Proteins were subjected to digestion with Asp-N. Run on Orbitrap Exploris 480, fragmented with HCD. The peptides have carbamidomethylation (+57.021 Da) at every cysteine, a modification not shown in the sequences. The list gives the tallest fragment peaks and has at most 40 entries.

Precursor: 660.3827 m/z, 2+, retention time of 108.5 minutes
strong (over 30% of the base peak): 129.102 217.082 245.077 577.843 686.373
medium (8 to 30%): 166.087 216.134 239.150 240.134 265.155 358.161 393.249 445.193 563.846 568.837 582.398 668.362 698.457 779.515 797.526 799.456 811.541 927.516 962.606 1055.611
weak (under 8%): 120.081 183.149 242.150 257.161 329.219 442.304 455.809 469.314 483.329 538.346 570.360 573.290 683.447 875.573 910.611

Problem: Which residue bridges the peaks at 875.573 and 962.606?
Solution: The separation is 87.033, consistent with serine (S) at residue mass 87.032.

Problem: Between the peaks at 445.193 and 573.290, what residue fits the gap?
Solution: For a gap of 128.097, the match is lysine (K), with residue mass 128.095.

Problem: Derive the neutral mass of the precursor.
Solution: Computed: 1318.751 Da. Method: (m/z − 1.00728) × 2.

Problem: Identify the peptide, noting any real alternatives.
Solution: {"DELSKIIQKVF": "99%"}

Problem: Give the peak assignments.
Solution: 120.081 is imm F, 166.087 is y1, 216.134 is int SK, 217.082 is a2, 242.150 is int IQ, 245.077 is b2, 257.161 is int QK, 265.155 is y2, 329.219 is int LSK, 358.161 is b3, 393.249 is y3, 442.304 is int LSKI, 445.193 is b4, 469.314 is int IQKV, 483.329 is int KIIQ, 538.346 is y9^2, 568.837 is b10-H2O^2, 573.290 is b5, 577.843 is b10^2, 668.362 is b6-H2O, 686.373 is b6, 799.456 is b7, 875.573 is y7, 927.516 is b8, 962.606 is y8, 1055.611 is b9

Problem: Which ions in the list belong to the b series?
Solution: b2, b3, b4, b5, b6, b7, b8, b9 and b10.